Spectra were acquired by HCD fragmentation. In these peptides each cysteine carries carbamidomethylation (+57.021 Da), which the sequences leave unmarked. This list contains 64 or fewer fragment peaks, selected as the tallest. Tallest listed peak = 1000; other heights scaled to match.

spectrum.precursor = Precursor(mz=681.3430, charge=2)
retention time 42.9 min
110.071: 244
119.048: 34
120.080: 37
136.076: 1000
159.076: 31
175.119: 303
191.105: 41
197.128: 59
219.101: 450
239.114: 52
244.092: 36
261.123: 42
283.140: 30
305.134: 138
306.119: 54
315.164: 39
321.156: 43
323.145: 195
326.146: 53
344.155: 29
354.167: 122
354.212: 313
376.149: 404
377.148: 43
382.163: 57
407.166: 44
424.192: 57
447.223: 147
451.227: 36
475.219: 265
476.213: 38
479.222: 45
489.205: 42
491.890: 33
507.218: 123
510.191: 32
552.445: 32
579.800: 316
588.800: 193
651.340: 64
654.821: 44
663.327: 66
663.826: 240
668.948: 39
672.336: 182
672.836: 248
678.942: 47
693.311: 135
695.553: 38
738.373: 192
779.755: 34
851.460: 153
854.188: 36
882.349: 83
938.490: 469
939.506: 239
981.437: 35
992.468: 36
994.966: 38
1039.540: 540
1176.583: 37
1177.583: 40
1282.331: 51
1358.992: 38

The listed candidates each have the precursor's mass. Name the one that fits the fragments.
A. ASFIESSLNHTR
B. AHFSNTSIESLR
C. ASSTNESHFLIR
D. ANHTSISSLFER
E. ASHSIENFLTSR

Choice D (ANHTSISSLFER). The number of matched b and y ions is 2 for A, 1 for B, 2 for C, 11 for D and 2 for E.

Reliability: high
Annotation: y1 (175.119) | y3 (451.227) | y5 (651.340) | y6 (738.373) | y7 (851.460) | y8 (938.490) | y9 (1039.540) | y10 (1176.583) | y10^2 (588.800) | b3 (323.145) | b4 (424.192) | y10-18^2 (579.800) | b3-18 (305.134) | b3-17 (306.119) | b4-17 (407.166) | b9-18^2 (447.223) | precursor-18^2 (672.336) | precursor-17^2 (672.836) | int. HT (239.114) | int. HTS (326.146) | imm(H) (110.071) | imm(F) (120.080) | y10 13C (1177.583)